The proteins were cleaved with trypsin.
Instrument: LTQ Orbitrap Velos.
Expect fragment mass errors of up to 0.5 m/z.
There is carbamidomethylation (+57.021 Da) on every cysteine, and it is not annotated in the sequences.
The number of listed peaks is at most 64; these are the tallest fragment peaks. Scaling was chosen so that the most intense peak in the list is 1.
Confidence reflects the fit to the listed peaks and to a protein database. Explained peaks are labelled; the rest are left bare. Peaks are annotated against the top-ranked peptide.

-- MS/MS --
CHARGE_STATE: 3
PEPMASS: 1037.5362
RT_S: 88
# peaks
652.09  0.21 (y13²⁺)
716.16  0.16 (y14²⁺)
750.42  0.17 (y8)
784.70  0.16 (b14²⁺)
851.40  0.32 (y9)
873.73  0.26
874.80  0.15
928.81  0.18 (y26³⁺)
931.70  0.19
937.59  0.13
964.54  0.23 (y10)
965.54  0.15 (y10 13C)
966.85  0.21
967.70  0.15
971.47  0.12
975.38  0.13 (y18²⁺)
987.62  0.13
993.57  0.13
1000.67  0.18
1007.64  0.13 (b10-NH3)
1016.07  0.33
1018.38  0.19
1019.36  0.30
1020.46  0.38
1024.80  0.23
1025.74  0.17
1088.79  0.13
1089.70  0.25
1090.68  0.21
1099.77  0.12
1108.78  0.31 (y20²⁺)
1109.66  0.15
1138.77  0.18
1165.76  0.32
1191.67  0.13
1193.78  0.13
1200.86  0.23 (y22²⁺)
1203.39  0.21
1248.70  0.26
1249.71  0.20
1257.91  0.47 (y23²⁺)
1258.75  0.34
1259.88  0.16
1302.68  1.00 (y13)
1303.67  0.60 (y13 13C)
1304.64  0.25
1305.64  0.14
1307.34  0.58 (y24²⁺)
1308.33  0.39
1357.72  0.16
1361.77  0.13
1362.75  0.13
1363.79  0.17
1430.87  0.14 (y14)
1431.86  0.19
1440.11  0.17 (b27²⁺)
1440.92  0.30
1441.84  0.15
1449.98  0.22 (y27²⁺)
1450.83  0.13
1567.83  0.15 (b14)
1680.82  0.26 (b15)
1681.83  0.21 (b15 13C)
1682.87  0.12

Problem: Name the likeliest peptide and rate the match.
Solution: LVDAVVNAIEHYNEIKPQLLTTGGTSDGR [near certain, 99%]

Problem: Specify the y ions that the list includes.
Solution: y8, y9, y10, y13, y14, y18, y20, y22, y23, y24, y26 and y27.

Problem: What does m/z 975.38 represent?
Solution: The peak at m/z 975.38 comes from y18²⁺, that is, the last 18 residues (YNEIKPQLLTTGGTSDGR), charge 2+.